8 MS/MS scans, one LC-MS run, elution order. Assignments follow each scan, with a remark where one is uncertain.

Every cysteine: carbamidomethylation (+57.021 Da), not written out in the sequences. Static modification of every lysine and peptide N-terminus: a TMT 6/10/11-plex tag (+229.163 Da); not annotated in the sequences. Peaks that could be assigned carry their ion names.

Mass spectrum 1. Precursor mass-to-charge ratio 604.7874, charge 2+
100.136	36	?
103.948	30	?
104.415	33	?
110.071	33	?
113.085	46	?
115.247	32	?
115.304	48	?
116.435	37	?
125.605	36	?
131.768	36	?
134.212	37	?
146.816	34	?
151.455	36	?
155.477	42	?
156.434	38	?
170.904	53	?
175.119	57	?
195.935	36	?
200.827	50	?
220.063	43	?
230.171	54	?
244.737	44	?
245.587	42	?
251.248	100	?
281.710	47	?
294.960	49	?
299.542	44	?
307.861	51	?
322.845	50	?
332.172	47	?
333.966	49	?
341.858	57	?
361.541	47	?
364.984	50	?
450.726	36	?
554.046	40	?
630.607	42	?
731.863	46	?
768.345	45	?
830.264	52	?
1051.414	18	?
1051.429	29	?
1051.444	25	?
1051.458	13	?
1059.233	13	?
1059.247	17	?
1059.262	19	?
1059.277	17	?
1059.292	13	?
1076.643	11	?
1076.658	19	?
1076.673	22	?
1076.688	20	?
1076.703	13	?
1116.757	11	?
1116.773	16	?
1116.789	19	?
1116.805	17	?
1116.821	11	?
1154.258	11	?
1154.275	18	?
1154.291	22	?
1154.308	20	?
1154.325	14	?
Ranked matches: not identified
Measured neutral mass: 1207.560 Da

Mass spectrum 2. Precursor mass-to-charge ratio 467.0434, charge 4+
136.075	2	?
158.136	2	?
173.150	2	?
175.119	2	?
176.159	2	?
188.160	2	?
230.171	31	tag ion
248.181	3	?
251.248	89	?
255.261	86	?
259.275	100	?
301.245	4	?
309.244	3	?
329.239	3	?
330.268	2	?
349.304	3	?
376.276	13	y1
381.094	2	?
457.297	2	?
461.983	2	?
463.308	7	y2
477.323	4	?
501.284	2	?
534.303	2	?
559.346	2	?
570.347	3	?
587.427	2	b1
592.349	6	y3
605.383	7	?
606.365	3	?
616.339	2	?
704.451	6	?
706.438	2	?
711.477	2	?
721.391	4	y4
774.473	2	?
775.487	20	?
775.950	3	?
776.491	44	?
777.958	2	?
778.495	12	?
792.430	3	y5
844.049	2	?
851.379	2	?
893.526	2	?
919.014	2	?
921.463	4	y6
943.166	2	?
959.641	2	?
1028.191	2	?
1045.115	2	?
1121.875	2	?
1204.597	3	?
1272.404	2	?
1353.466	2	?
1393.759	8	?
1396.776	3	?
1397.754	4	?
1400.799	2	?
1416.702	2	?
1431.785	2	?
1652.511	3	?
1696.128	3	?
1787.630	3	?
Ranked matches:
1. KKEAEESK, 0.80
2. KKAEDETK, 0.05
Measured neutral mass: 1864.144 Da

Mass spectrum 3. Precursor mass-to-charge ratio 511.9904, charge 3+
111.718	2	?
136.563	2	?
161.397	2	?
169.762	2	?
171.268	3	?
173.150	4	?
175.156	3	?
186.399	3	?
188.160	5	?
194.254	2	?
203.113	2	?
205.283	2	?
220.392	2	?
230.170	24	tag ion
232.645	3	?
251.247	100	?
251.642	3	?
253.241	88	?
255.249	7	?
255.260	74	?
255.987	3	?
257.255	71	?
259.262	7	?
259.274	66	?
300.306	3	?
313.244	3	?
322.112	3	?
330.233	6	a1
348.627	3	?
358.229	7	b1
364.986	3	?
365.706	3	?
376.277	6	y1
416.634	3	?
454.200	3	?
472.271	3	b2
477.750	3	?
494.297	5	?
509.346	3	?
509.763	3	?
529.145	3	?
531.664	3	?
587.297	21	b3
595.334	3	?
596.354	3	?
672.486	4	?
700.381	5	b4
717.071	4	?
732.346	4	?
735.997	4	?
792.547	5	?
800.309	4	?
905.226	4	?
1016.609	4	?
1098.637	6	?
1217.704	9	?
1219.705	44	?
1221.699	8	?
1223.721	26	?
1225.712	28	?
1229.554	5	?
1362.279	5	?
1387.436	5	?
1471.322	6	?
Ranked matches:
1. QNDITKK, 0.60
2. something else, 0.40
Measured neutral mass: 1532.949 Da

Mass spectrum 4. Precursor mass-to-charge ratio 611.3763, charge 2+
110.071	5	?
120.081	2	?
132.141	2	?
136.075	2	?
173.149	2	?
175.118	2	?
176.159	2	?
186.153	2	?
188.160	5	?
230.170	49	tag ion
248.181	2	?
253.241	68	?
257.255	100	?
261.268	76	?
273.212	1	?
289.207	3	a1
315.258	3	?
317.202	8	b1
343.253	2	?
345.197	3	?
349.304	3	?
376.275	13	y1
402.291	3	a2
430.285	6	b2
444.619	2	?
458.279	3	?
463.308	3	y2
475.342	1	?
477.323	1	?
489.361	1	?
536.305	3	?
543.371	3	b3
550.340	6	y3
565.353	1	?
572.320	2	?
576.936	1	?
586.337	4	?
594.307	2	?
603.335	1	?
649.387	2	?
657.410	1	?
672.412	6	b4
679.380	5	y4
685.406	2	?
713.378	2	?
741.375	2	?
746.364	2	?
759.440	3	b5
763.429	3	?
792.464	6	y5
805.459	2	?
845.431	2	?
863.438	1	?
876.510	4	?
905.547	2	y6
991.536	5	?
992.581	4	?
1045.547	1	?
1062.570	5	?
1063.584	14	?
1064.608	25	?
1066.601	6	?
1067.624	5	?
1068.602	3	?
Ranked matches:
1. SILESSK, 0.85
2. something else, 0.15
Calculated mass: 1220.7382 Da
Bonds covered: 6 of 6
Measured neutral mass: 1220.738 Da
Probably mixed in: DLAGVCK (2+), giving 458.279 is b2; 536.305 is y2; 586.337 is b4; 685.406 is b5; 763.429 is y5; 845.431 is b6; 876.510 is y6

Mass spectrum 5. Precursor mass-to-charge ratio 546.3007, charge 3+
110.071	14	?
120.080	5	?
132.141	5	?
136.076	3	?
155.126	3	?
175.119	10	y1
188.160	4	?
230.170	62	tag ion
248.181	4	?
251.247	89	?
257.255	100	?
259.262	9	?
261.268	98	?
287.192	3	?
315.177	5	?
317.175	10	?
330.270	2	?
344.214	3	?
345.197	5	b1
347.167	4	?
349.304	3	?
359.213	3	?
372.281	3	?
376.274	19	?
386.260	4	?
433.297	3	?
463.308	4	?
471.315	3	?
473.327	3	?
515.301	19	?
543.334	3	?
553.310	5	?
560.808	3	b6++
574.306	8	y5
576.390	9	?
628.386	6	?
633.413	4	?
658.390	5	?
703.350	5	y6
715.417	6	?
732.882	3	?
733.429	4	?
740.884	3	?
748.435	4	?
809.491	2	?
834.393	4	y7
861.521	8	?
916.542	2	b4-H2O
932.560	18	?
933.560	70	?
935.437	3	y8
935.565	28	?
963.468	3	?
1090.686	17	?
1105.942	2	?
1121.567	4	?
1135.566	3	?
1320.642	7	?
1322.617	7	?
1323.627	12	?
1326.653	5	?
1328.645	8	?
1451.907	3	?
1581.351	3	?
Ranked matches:
1. DKTMEGWVGR, 0.90
Calculated mass: 1635.8809 Da
Bonds covered: 7 of 9
Protein match: Dyp-type peroxidase C-terminal domain-containing protein (MGAL_10B038734, A0A8B6GYJ9)
Protein's organism: Mytilus galloprovincialis
Measured neutral mass: 1635.880 Da

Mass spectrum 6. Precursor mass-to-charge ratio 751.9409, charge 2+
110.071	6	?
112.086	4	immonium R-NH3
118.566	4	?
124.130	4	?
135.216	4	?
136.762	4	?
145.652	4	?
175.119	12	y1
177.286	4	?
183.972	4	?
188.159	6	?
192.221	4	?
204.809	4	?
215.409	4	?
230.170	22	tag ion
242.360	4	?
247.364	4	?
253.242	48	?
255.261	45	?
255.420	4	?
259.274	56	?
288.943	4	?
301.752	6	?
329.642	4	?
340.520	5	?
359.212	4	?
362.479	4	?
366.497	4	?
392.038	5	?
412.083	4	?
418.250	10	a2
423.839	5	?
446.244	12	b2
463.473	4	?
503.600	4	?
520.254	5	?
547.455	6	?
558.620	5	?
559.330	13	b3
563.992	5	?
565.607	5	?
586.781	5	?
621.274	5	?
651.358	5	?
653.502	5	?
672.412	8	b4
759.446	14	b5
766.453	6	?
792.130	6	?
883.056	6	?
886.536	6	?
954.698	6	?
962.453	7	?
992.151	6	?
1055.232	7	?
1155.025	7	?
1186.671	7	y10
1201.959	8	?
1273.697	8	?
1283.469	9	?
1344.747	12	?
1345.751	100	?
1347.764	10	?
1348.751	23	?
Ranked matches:
1. SELLSVQTQLR, 0.70
2. something else, 0.30
Measured neutral mass: 1501.867 Da

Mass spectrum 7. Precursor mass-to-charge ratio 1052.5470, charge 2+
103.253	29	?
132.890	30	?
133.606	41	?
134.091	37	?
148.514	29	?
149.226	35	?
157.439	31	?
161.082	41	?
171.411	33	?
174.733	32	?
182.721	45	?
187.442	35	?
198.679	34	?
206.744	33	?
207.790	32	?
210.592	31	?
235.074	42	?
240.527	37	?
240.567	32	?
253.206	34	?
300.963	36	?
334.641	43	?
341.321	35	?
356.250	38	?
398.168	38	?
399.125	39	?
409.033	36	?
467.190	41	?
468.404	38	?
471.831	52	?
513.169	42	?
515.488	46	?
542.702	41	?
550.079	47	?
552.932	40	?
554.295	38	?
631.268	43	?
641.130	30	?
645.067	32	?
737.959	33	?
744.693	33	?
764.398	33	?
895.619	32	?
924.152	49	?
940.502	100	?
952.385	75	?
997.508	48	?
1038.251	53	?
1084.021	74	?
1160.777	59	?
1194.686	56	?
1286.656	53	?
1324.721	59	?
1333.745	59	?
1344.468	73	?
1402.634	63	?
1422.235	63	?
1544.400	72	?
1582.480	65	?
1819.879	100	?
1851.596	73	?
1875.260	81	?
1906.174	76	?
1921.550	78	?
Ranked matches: unknown
Measured neutral mass: 2103.079 Da

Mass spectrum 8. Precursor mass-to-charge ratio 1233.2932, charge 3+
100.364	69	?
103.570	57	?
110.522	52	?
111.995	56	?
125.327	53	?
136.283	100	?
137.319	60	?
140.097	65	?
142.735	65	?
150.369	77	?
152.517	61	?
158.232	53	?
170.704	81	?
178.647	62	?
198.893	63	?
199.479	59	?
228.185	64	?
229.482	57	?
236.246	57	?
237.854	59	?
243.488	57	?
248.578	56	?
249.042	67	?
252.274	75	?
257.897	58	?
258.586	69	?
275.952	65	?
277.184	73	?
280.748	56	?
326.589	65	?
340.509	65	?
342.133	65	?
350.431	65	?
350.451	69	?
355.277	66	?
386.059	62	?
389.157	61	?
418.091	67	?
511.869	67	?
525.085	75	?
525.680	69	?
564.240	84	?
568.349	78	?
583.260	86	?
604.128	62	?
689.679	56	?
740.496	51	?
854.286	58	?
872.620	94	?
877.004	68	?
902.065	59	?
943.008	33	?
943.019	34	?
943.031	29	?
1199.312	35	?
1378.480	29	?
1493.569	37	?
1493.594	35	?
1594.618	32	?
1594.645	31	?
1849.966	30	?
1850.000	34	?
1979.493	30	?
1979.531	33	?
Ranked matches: not identified
Measured neutral mass: 3696.858 Da

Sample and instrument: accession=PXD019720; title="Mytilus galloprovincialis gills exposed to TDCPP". Sample organism: Mytilus galloprovincialis. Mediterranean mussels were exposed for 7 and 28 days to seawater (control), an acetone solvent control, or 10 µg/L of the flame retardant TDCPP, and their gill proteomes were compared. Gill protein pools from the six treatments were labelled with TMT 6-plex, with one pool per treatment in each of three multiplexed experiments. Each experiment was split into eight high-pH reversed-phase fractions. Experimental condition: run type: fraction series; material: gills; mixed conditions: control, solvent control (acetone) and TDCPP 10 µg/L at 7 and 28 days; extract: high pH reversed-phase peptide fraction; fraction: fraction 5. The digesting enzyme was trypsin. Analysis was carried out on LTQ Orbitrap Elite.